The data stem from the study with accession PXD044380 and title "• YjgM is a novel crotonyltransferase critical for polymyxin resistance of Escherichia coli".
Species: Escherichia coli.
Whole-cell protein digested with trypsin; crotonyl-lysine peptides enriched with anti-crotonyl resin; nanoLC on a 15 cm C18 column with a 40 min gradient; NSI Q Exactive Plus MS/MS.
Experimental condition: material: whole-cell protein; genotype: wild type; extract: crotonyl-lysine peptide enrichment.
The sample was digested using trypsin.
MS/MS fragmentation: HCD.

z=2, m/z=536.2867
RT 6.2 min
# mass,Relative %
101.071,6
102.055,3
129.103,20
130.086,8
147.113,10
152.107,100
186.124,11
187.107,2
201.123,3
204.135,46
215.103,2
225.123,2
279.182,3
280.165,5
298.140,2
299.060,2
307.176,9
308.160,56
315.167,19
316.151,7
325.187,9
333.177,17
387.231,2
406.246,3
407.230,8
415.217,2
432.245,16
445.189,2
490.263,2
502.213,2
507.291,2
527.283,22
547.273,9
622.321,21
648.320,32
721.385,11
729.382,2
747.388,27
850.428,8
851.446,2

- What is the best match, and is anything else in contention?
  QK[+68.0262]VTDVEGK
ID confidence: 0.99

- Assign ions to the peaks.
  101.071: a1; 102.055: imm E; 129.103: y1-H2O; 130.086: y1-NH3; 147.113: y1; 186.124: y2-H2O; 187.107: y2-NH3; 201.123: int. VT; 204.135: y2; 215.103: int. DV; 307.176: b2-H2O; 308.160: b2-NH3; 315.167: y3-H2O; 316.151: y3-NH3; 325.187: b2; 333.177: y3; 406.246: b3-H2O; 407.230: b3-NH3; 415.217: y4-NH3; 432.245: y4; 507.291: b4-H2O; 527.283: prec-H2O(2+); 547.273: y5; 622.321: b5-H2O; 648.320: y6; 721.385: b6-H2O; 729.382: y7-H2O; 747.388: y7; 850.428: b7-H2O

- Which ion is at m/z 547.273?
  The annotation at m/z 547.273 is y5, which stands for the last 5 residues (DVEGK), charge 1+.